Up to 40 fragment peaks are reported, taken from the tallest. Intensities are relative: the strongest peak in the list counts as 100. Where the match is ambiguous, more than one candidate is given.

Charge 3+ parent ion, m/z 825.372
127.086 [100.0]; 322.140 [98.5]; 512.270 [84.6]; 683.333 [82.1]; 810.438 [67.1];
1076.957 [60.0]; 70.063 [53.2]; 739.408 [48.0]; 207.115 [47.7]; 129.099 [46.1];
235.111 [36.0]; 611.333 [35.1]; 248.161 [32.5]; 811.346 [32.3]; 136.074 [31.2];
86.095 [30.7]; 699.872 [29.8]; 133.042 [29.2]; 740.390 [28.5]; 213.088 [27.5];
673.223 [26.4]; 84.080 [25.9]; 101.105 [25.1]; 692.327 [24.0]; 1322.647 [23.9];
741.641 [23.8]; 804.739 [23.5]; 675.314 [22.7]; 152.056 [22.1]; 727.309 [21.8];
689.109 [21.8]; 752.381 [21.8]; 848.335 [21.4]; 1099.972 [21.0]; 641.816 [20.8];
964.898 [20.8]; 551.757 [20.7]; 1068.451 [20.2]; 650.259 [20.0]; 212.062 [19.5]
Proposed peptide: SFSPQTADDC(+57.02)PDDGK(+43.01)AQVTYTK, probability 40%
Neutral mass: 2473.094 Da
Assignments:
70.063	immonium P
84.080	immonium K-NH3
133.042	immonium C(cam)
136.074	immonium Y
207.115	a2
213.088	int(PD)
235.111	b2
248.161	y2
322.140	b3
512.270	y4
611.333	y5
683.333	y12^2
739.408	y6
810.438	y7
1068.451	y19-NH3^2
1076.957	y19^2

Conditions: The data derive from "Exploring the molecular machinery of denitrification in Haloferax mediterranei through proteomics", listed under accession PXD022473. Sampled organism(s): Haloferax mediterranei ATCC 33500. Recorded for this sample: strain: R-4 (ATCC 33500); material: membrane fraction (detergent micelles); genotype: wild type; treatment: anaerobic with 50 mM nitrate (denitrifying); time: 6 days anaerobic incubation; medium: 20% salt water with 0.5% yeast extract; extract: Triton X-100 solubilised membrane proteins; method: reversed-phase peptide LC, positive ESI QTOF, Auto MS/MS. Peptides were generated by digestion with trypsin. The spectra were recorded with CID fragmentation.